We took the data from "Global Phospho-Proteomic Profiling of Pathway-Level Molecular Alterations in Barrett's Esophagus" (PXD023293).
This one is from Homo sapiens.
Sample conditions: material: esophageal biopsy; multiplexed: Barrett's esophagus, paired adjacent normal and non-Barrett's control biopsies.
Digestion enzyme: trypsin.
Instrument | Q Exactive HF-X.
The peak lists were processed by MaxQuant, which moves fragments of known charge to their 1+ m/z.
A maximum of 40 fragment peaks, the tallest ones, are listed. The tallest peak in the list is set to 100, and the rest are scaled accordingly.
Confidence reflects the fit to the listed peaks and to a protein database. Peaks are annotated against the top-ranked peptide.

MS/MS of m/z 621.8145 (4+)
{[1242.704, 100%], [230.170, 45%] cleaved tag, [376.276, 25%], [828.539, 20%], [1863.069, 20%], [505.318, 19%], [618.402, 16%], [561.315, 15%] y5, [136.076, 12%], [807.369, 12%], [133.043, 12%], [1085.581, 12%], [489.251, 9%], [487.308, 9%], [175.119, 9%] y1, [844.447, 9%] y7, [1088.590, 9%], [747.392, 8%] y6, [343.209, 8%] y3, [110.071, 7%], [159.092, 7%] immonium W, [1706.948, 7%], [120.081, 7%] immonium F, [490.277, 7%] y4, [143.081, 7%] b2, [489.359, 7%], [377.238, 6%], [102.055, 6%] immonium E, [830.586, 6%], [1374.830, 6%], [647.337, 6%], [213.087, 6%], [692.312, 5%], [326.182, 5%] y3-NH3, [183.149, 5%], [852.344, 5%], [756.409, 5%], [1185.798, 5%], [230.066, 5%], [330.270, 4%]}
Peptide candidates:
1. AAATQPDAK[TMT6plex]DTPDEPWAFPAR	fairly confident
Mods: a TMT 6/10/11-plex tag on K9; Chemical formula: C108[13C]4H167N28[15N]O35; Theoretical neutral mass: 2483.2284 Da; Mass error: +0.2 ppm; Bonds covered: 7 of 20; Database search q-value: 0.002; Organism: Homo sapiens; Neutral mass: 2483.229 Da